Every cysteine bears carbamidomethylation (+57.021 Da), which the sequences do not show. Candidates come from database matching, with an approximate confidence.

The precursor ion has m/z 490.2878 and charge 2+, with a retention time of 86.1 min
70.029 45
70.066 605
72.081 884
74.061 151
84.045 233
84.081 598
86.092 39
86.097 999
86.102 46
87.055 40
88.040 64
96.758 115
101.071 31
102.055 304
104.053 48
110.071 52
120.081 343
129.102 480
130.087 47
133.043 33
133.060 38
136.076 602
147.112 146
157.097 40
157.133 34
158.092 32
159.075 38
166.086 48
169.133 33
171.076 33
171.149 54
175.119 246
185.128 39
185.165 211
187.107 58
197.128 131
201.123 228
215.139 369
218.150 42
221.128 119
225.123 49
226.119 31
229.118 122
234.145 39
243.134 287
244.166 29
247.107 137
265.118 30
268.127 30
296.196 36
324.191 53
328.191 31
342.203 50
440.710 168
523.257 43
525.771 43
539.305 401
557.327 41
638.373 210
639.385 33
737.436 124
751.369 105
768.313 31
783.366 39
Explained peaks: {"175.119": "y1", "539.305": "y5", "638.373": "y6", "737.436": "y7", "243.134": "b2", "342.203": "b3", "158.092": "y1-NH3", "225.123": "b2-H2O", "324.191": "b3-H2O", "102.055": "a1", "215.139": "a2", "129.102": "internal VG-CO", "157.097": "internal VG", "72.081": "V immonium", "84.045": "E-H2O immonium", "86.097": "L/I immonium", "110.071": "H immonium"}
Peptide call: ELVVGGLHR - 95%
Modifications: none
Molecular formula: C43H74N14O12
Monoisotopic mass: 978.5611 Da
Error: -0.0 ppm
Precursor neutral mass: 978.561 Da
Order taken from the database: E1-L2, G5-H8

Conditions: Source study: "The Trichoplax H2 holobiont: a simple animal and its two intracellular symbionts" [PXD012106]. Species sampled: Trichoplax sp. H2. Experimental condition: material: whole animals. Proteins were digested with trypsin. Fragment spectra were generated by HCD and measured on Q Exactive.